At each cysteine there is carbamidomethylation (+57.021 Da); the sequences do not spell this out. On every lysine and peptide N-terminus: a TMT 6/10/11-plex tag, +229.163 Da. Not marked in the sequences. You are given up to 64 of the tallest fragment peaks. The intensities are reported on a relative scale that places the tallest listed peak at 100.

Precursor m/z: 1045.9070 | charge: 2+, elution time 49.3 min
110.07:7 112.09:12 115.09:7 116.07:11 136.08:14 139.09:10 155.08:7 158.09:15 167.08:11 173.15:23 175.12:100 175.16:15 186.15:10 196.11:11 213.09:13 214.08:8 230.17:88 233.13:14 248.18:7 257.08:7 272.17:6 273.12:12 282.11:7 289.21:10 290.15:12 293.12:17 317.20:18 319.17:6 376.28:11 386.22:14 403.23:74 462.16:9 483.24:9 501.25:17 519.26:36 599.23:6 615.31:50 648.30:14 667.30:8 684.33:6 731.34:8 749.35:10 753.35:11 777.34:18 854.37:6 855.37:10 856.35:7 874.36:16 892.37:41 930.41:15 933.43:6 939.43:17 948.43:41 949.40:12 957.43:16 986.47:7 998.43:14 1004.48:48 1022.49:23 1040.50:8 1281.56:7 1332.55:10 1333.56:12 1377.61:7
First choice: SSDEENGPPS[+79.9663]S[+79.9663]PDLDR, probability 99%
Modifications: phosphorylation on S10 and phosphorylation on S11 | Molecular formula: C75[13C]4H126N21[15N]O40P2 | Share of listed intensity explained: 49% | Cleavages seen: 8 of 15 | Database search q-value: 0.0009 | Organism: Homo sapiens | Precursor neutral mass: 2089.799 Da | Residues whose order the peaks leave open: S2-D3, N6-S11, P12-D13
What each peak is: 112.09 -> imm R-NH3, 155.08 -> internal GP, 158.09 -> y1-NH3, 175.12 -> y1, 213.09 -> internal PD, 230.17 -> intact tag, 273.12 -> y2-NH3, 289.21 -> a1, 290.15 -> y2, 317.20 -> b1, 386.22 -> b2-H2O, 403.23 -> y3, 501.25 -> b3-H2O, 519.26 -> b3, 615.31 -> y5, 648.30 -> b4, 684.33 -> y6-H3PO4, 749.35 -> a5, 777.34 -> b5, 874.36 -> b6-NH3

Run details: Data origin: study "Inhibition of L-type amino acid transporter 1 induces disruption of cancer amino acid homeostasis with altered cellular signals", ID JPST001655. organism=Homo sapiens. Digestion protease: trypsin. Data were collected on Q Exactive.